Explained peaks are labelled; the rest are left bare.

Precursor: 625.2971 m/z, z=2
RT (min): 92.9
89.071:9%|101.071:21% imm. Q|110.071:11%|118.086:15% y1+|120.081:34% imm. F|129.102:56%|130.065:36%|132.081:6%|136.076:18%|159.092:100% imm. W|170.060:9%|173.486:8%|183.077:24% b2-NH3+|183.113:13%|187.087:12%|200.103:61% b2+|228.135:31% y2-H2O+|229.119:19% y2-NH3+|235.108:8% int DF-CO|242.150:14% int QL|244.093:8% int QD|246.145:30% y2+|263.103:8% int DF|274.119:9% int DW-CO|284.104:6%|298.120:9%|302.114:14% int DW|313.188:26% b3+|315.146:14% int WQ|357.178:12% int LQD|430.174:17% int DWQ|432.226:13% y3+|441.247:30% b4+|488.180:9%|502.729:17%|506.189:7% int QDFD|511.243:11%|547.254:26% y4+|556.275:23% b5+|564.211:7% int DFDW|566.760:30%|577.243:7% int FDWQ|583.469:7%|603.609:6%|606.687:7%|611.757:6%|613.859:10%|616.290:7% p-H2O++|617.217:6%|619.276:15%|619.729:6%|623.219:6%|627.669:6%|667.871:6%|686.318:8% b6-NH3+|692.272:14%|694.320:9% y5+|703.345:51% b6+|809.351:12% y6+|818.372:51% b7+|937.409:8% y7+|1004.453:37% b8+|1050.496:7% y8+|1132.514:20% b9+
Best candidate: AQLQDFDWQV (secure)
PTMs: none | Formula: C57H80N14O18 | Mass error: +1.7 ppm | Intensity explained: 69% | Backbone bonds with an ion: 8 of 9 | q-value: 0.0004 | Neutral mass: 1248.580 Da | Residues whose order the peaks leave open: A1-Q2

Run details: Taxon: Homo sapiens. Experimental condition: run type: fraction series; strain: SK-N-MC expressing HLA-A*02:01; material: cells; health: Ewing sarcoma; treatment: interferon gamma; dose: 100 IU/mL; time: 24 h; extract: HLA class I peptides (bb7.2 immunoprecipitation); fraction: 7. No protease was added before measurement. Acquisition: HCD on Orbitrap Fusion.